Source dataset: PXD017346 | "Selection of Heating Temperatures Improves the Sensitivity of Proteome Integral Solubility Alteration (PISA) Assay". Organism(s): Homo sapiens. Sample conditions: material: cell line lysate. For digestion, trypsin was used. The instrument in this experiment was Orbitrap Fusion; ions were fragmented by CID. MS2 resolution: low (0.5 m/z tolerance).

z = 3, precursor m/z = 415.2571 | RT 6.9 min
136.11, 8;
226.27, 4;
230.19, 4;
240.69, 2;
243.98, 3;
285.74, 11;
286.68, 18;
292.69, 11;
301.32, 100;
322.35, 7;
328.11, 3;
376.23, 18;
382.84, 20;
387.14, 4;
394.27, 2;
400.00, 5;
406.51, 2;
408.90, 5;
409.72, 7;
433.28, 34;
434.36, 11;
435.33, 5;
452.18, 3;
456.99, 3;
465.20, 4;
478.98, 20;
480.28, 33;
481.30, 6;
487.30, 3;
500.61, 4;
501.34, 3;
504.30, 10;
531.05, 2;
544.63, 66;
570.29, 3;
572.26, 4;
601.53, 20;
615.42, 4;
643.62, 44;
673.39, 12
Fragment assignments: 376.23 y1, 433.28 y2, 504.30 y3, 601.53 y4, 301.32 y4²⁺, 487.30 y3-NH3, 615.42 a3, 292.69 y4-NH3²⁺ or y4-H2O²⁺, 434.36 y2+i
Top hit: [TMT6plex]-NWIPAGK[TMT6plex], 95%
Formula: C53[13C]8H96N12[15N]2O13; Calculated mass: 1242.7490 Da; Precursor mass error: +0.3 ppm; Intensity explained: 40%; Bond coverage: 4 of 6; Species: Homo sapiens; Precursor neutral mass: 1242.749 Da; Stretches of unproven order: N1-I3